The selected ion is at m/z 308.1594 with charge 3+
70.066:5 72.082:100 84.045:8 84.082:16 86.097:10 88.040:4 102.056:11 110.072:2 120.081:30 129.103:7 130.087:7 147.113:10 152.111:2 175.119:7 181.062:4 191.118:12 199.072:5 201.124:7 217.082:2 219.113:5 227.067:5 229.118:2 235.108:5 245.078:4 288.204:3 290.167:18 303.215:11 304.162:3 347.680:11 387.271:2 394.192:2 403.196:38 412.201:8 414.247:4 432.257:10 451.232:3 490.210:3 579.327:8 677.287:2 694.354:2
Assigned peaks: 147.113 y1 | 303.215 y2 | 152.111 y2(2+) | 432.257 y3 | 579.327 y4 | 290.167 y4(2+) | 694.354 y5 | 347.680 y5(2+) | 412.201 y6(2+) | 229.118 b2 | 129.103 y1-H2O | 130.087 y1-NH3 | 414.247 y3-H2O | 403.196 y6-H2O(2+) | 201.124 a2 | 217.082 internal ED-CO | 227.067 internal ED-H2O | 245.078 internal ED | 72.082 V immonium | 84.045 E-H2O immonium | 84.082 K-NH3 immonium | 88.040 D immonium | 102.056 E immonium | 120.081 F immonium
Peptide: VEDFERK
Probability correct: 99%
Modifications: none; Cleavages seen: 6 of 6; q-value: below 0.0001; Protein match: Ectonucleoside triphosphate diphosphohydrolase 5 (Entpd5, Q9WUZ9); Position in protein: 351-357; Organism: Mus musculus; Measured neutral mass: 921.456 Da

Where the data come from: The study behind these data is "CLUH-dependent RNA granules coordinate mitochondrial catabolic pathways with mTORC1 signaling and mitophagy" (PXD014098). Source species: Mus musculus. Recorded for this sample: material: primary hepatocytes; genotype: liver-specific Cluh knockout. Digested with trypsin. Acquired on Q Exactive with HCD.